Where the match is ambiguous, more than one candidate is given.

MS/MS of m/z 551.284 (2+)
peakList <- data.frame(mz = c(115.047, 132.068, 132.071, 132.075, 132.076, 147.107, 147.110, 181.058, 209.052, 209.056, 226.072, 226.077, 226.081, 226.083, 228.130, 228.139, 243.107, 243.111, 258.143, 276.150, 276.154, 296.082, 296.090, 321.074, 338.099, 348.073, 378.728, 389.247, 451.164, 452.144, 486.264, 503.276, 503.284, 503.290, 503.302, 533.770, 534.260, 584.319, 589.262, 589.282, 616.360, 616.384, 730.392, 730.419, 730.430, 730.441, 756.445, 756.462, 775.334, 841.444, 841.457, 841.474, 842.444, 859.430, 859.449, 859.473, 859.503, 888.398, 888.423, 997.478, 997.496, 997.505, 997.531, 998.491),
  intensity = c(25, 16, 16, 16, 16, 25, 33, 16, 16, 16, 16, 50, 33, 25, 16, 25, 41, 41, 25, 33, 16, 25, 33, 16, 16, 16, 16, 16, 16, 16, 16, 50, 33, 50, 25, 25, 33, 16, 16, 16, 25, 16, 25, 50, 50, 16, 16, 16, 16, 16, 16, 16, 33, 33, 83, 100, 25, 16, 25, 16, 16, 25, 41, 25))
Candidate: NQENINLEK 99%
Elemental formula: C45H76N14O18
Monoisotopic mass: 1100.5462 Da
Share of listed intensity explained: 22%
Cleavages seen: 7 of 8
Measured neutral mass: 1100.553 Da
Order taken from the database: N1-Q2
Peak assignments: [(147.110, "y_1"), (276.154, "y_2"), (389.247, "y_3"), (503.284, "y_4"), (616.360, "y_5"), (730.419, "y_6"), (859.449, "y_7"), (243.107, "b_2"), (258.143, "y_2-H2O"), (486.264, "y_4-NH3"), (841.444, "y_7-H2O"), (226.083, "b_2-NH3")]

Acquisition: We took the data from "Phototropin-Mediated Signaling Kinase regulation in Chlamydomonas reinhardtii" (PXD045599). Derived from Chlamydomonas reinhardtii. Proteins were digested with trypsin. The peptides were measured on TripleTOF 5600.